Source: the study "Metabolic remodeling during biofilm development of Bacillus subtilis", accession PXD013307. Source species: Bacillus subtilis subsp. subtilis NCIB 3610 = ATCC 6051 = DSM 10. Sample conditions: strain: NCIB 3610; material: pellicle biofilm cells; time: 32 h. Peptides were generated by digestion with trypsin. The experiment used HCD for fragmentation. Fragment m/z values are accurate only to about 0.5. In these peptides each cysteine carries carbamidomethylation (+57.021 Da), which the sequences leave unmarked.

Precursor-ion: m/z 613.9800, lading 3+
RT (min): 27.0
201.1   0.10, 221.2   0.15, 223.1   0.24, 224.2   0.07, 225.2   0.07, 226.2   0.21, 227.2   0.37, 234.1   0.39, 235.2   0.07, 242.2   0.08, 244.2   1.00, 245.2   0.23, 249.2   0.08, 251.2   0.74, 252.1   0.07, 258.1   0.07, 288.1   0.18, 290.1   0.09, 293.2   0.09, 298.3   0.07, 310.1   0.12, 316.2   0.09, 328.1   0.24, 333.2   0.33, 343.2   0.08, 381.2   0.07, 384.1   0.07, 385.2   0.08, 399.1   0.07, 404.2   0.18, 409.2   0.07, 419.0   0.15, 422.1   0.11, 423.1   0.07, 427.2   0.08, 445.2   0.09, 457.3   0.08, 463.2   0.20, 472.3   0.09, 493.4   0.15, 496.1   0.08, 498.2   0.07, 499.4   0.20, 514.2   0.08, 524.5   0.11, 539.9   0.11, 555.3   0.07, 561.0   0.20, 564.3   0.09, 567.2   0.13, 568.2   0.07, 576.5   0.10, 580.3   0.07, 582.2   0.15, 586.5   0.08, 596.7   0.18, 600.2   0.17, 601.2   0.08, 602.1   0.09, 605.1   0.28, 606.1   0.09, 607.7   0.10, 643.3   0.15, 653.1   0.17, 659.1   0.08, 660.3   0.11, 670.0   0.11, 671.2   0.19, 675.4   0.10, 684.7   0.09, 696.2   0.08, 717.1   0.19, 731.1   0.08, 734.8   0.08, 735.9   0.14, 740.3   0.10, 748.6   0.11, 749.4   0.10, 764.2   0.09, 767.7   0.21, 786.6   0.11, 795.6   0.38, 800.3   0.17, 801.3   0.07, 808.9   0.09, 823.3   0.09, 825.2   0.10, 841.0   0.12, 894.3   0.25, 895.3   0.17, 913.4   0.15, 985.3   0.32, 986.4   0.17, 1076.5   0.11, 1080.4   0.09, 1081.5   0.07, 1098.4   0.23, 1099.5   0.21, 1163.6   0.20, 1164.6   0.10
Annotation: 223.1 = a2, 251.2 = b2, 288.1 = y3-17, 445.2 = y5-18, 457.3 = y9^2, 463.2 = y5, 576.5 = y16^3 or b10-18^2, 582.2 = y11^2 or y6-18, 600.2 = y6, 601.2 = y6 isotope, 671.2 = y7, 795.6 = y15^2, 800.3 = y8, 801.3 = y8 isotope, 913.4 = y9, 1076.5 = y10, 1163.6 = y11, 1164.6 = y11 isotope
Sequences that fit:
1. IHPETVSYIEAHGTGTK [99%]
Monoisotopic mass: 1838.9163 Da | Share of listed intensity explained: 23% | Cleavages seen: 8 of 16 | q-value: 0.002